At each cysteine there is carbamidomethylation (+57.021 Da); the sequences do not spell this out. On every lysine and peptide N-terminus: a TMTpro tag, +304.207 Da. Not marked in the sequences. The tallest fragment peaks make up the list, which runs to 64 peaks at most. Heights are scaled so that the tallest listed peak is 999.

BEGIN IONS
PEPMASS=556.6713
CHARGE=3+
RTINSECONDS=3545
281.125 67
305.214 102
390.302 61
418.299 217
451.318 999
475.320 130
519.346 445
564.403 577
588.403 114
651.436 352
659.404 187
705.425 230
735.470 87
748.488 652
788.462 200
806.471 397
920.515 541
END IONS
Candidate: LTWTNPSIK
How sure: 0.99
Elemental formula: C65[13C]14H128N14[15N]4O20; Calculated mass: 1666.9903 Da; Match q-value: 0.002; Neutral mass: 1666.992 Da; Residues the ladder does not order: none
Identified fragments: 451.318 is y_1, 564.403 is y_2, 651.436 is y_3, 748.488 is y_4, 418.299 is b_1, 519.346 is b_2, 705.425 is b_3, 806.471 is b_4, 920.515 is b_5, 788.462 is b_4-18, 390.302 is a_1, 305.214 is tag ion

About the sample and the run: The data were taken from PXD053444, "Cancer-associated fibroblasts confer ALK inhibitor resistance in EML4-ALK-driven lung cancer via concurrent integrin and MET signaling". Taxonomy: Homo sapiens. Sample details: run type: fraction series; extract: whole proteome (no phospho-enrichment); tmt channels: vehicle (DMSO) or ALK inhibitor (AL1), monoculture or coculture with fibroblasts, 4 replicates each; fraction: 03. Proteolytic enzyme: trypsin. Analysis was carried out on Q Exactive.